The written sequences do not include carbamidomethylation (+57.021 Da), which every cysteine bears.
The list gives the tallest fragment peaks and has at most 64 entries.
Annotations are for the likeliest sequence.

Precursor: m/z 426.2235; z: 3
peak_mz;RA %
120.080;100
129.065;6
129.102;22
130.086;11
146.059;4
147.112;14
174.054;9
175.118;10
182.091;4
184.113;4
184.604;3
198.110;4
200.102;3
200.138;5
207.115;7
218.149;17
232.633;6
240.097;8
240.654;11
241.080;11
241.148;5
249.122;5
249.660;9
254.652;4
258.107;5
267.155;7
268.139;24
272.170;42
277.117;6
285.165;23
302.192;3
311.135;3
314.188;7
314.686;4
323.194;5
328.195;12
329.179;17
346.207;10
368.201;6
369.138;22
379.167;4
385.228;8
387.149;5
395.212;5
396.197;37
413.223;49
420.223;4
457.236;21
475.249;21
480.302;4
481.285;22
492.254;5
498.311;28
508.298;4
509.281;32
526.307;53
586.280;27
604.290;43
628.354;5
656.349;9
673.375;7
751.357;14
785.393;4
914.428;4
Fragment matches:
y1: 147.11
y2: 218.15
y3: 346.21
y4: 475.25
y5: 604.29
y6: 751.36
b2: 285.17
b3: 413.22
b3²⁺: 207.12
b4: 526.31
b5: 673.38
y1-H2O: 129.10
y1-NH3: 130.09
y2-H2O: 200.14
y3-H2O: 328.20
y3-NH3: 329.18
y4-H2O: 457.24
y5-H2O: 586.28
b2-H2O: 267.16
b2-NH3: 268.14
b3-H2O: 395.21
b3-NH3: 396.20
b3-H2O²⁺: 198.11
b4-H2O: 508.30
b4-NH3: 509.28
b4-H2O²⁺: 254.65
b5-NH3: 656.35
b6-NH3: 785.39
b7-NH3: 914.43
a3: 385.23
a4: 498.31
parent-H2O³⁺: 420.22
internal-QA: 200.10
internal-EQ-H2O: 240.10
internal-FE-CO: 249.12
internal-EQ: 258.11
internal-FE: 277.12
internal-EEQ-H2O: 369.14
internal-EEQ: 387.15
immonium F: 120.08
Peptide matches:
1. QRQLFEEQAK [99%]
Mods: none | Monoisotopic mass: 1275.6571 Da | Matched intensity: 79% | Bonds covered: 8 of 9 | From protein: Lysine--tRNA ligase (KARS1, Q15046) | Protein's organism: Homo sapiens | Measured neutral mass: 1275.649 Da

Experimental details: Organism(s): Homo sapiens. enzyme=trypsin. MS2 fragmentation method: HCD.